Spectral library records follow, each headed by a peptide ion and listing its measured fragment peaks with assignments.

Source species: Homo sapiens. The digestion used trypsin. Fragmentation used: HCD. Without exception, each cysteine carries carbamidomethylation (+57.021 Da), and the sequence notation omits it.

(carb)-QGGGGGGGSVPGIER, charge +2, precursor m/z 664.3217
101.0721	11	imm(Q)
115.0870	3	?
127.0505	3	?
129.0661	6	?
129.1024	5	?
130.0865	3	?
136.0758	8	?
137.1164	3	?
143.0824	4	?
144.0769	25	a1
147.1129	8	?
150.0552	3	?
152.0706	8	?
155.0450	3	?
155.1270	3	?
171.0764	3	?
172.0717	48	b1
173.0560	3	?
175.1191	10	y1
178.0500	3	?
185.0922	3	?
185.1276	3	?
186.0877	3	?
200.1029	5	?
201.1237	3	?
212.0666	9	b2-NH3
213.0869	5	?
229.0932	13	b2
230.0773	16	?
241.0932	5	?
242.1493	3	?
260.1968	4	?
261.1234	5	?
269.0881	15	b3-NH3
274.1399	4	?
285.1559	3	?
286.1147	12	b3
291.1662	5	?
298.1394	5	?
304.1617	12	y2
313.1866	3	?
326.1098	13	b4-NH3
343.1372	10	b4
343.1620	5	?
369.1786	3	?
382.1468	3	b5-H2O
383.1313	10	b5-NH3
396.2245	5	?
400.1581	7	b5
404.2505	6	?
407.2299	3	?
414.2346	3	?
440.1524	7	b6-NH3
456.2932	5	?
457.1788	4	b6
469.1798	6	?
474.2677	5	y4
487.1890	3	?
492.3052	3	?
495.2923	3	?
497.1738	6	b7-NH3
514.2017	4	b7
523.3333	3	?
554.1954	3	b8-NH3
568.2473	6	?
569.7851	3	y14-H2O 2+
571.2277	4	b8
571.3203	100	y5
578.7879	5	y14 2+
583.3207	5	?
585.3362	18	?
622.3606	4	?
622.3996	4	?
623.2172	4	?
624.2991	3	?
625.3011	4	?
633.8136	15	?
640.2438	5	b9-H2O
642.8188	4	?
646.3594	4	?
646.8041	5	?
654.2797	3	?
654.8712	3	?
655.3157	4	precursor-H2O 2+
670.3886	11	y6
685.4356	6	?
714.3791	4	?
757.4207	8	y7
814.4421	13	y8
855.5402	8	?
871.4637	17	y9
902.4570	3	?
928.4862	16	y10
983.6020	5	?
985.5072	13	y11
1042.5291	10	y12
1099.5483	5	y13
1156.5715	42	y14
1287.6238	6	?
1288.6066	3	?
P(correct): 0.99

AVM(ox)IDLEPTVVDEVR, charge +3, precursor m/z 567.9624
120.0811	25	?
129.1026	9	?
130.0863	3	?
136.0761	13	?
141.1022	3	?
143.1181	27	a2
147.1125	17	?
154.8445	2	?
155.0821	3	?
155.1163	2	?
157.1337	100	?
158.0927	3	y1-NH3
169.1334	9	?
171.1131	25	b2
171.1489	8	?
173.1285	4	?
175.1190	17	y1
181.0974	16	?
183.1129	3	?
183.1489	4	?
185.1288	25	?
197.1275	3	?
199.1071	10	?
199.1819	2	?
201.0873	4	?
201.1230	25	?
211.1437	13	?
215.1389	3	?
227.8292	2	?
228.1358	3	?
229.1179	17	?
233.1315	13	?
244.1657	13	?
257.1586	2	y2-NH3
260.1982	4	?
261.1266	8	?
274.1873	23	y2
275.1061	4	?
298.1022	3	?
300.1551	23	?
302.9933	3	?
312.1573	2	?
314.1716	3	internal VVD
318.1494	23	b3
325.1876	28	?
331.2337	4	?
341.1826	3	?
344.1411	3	?
358.1606	3	internal DLE
358.2082	13	?
376.1493	15	?
403.2307	16	y3
404.2288	3	?
413.2354	2	?
431.2298	2	b4
463.1821	4	?
482.2466	2	?
518.2584	28	y4
528.2556	3	b5-H2O
546.2593	10	b5
552.1548	2	?
557.2930	3	?
575.3069	3	?
590.3652	2	?
617.3256	43	y5
631.3495	3	a6
645.2850	2	?
659.3419	3	b6
676.3678	2	?
691.2907	4	?
709.3911	2	?
716.3975	25	y6
722.3735	20	?
788.3781	8	b7
817.4410	19	y7
819.4686	4	?
820.4771	7	?
827.4191	4	?
835.4490	10	?
896.4869	15	y8-H2O
897.4750	3	y8-NH3
904.4830	2	?
914.4922	21	y8
950.4840	38	?
1253.6399	2	y11-H2O
1262.4381	3	?
1636.2323	2	?
P(correct): 0.99